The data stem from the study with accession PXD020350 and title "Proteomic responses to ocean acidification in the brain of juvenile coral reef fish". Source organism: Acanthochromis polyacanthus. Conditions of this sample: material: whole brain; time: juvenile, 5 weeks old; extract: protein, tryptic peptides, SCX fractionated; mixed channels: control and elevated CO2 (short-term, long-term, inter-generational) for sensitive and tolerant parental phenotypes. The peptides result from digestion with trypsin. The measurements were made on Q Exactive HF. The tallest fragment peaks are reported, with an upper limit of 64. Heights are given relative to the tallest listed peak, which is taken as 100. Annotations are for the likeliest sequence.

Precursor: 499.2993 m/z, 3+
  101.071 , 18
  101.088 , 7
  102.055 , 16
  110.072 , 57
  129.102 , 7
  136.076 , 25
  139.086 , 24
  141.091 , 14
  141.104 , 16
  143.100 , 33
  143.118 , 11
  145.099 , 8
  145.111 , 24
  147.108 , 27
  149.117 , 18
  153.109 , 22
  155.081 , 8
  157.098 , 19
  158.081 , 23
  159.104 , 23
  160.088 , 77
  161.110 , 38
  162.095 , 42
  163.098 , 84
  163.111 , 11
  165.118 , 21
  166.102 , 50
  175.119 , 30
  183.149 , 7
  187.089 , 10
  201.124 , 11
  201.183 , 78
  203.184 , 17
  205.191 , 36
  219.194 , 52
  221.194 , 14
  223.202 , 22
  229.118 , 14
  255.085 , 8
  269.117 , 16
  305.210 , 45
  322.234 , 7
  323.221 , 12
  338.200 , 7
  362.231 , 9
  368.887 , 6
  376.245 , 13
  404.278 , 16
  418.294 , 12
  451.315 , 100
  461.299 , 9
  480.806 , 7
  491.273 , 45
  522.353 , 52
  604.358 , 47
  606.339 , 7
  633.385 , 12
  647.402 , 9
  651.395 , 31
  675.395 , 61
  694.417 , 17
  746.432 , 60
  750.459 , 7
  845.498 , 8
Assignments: 451.32 y1 +K[+304.2054]; 522.35 y2 +A; 651.40 y3 +E; 750.46 y4 +V; 376.25 b1 +[+304.2054]-A; 491.27 b2 +D; 604.36 b3 +L; 675.40 b4 +A; 746.43 b5 +A; 845.50 b6 +V; 633.39 y3-H2O; 647.40 a4; 102.06 immonium E; 305.21 intact tag
Best match: [+304.2054]-ADLAAVEAK[+304.2054] (prob. 0.90)
Formula: C52[13C]14H114N16[15N]2O20; Calculated mass: 1494.8867 Da; Precursor mass error: -7.1 ppm; Explained intensity: 31%; Backbone bonds with an ion: 8 of 8; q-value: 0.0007; Protein: Cytoplasmic dynein 1 heavy chain 1 (A0A3Q1GM75); Location: 3453-3461; Taxon: Acanthochromis polyacanthus; Stretches of unproven order: none